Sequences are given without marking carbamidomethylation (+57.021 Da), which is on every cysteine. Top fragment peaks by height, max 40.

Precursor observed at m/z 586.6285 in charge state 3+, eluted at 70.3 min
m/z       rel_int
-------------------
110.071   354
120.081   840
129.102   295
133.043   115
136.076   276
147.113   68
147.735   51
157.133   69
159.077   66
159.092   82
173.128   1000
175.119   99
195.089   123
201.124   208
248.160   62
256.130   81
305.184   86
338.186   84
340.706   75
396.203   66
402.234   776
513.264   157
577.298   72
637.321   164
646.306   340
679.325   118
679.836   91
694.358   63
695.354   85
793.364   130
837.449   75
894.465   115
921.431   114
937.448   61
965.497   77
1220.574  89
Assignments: {"147.11": "y_1", "248.16": "y_2", "305.18": "y_3", "402.23": "y_4", "646.31": "y_6", "793.36": "y_7", "921.43": "y_9", "1220.57": "y_12", "679.33": "y_13²⁺", "201.12": "b_2", "837.45": "b_8", "894.47": "b_9", "965.50": "b_10", "129.10": "y_1-H2O", "513.26": "y_5-H2O", "173.13": "a_2", "159.08": "internal-GT", "195.09": "internal-HG", "256.13": "internal-PGT", "110.07": "imm. H", "120.08": "imm. F"}
Candidates:
1. SLSIHGIEGAFDEPGTK (prob. 0.99)
Modifications: none | Theoretical neutral mass: 1756.8632 Da | Mass error: +0.3 ppm | Matched intensity: 78% | Protein: Beta-Ala-His dipeptidase (CNDP1, Q96KN2) | Location: 346-362 | Precursor neutral mass: 1756.864 Da | Specificity: one end was not made by the enzyme | Stretches of unproven order: S1-L2, S3-I4, G6-E8, D12-E13

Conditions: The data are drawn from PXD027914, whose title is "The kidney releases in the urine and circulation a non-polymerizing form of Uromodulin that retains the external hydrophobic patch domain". This one is from Homo sapiens. The study asks whether a non-polymerizing form of uromodulin that keeps the external hydrophobic patch (THP+EHP) exists in urine and serum. Uromodulin was immunoprecipitated from human urine (after removing polymerizing THP) or from serum and digested with trypsin or chymotrypsin to map its C terminus by LC-MS/MS with different fragmentation modes. The sample: material: urine; method: Orbitrap Exploris 480, FAIMS 3 compensation voltages, 180 min gradient. The digesting enzyme was trypsin. Precursors were fragmented using HCD.